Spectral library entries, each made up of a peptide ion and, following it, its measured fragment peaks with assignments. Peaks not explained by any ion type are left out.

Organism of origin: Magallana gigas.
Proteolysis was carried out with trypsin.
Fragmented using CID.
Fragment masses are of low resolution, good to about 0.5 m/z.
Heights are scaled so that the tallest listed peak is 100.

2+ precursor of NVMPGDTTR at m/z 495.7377
186.18 10 a2
214.17 19 b2
258.28 5 y2-H2O
276.17 6 y2
327.18 1 b3-H2O
345.19 33 b3
389.25 16 y7++
487.11 16 precursor-H2O++
646.41 100 y6
777.39 73 y7
P(correct): 99%

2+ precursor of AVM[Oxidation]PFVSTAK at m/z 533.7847
171.08 2 b2
318.15 19 b3
319.21 3 y3
406.34 8 y4
448.88 100 y8++
488.26 2 y5-NH3
498.46 4 y9++
505.31 3 y5
524.88 11 precursor-H2O++
661.36 7 b6
749.45 92 y7
750.48 9 y7 iso1
896.48 22 y8
897.29 2 y8 iso1
P(correct): 99%

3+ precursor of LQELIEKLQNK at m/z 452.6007
225.08 4 b2-NH3
242.16 6 b2
436.88 4 y7++
493.44 10 y8++
502.24 3 y4
558.03 100 y9++
621.92 22 y10++
P(correct): 99%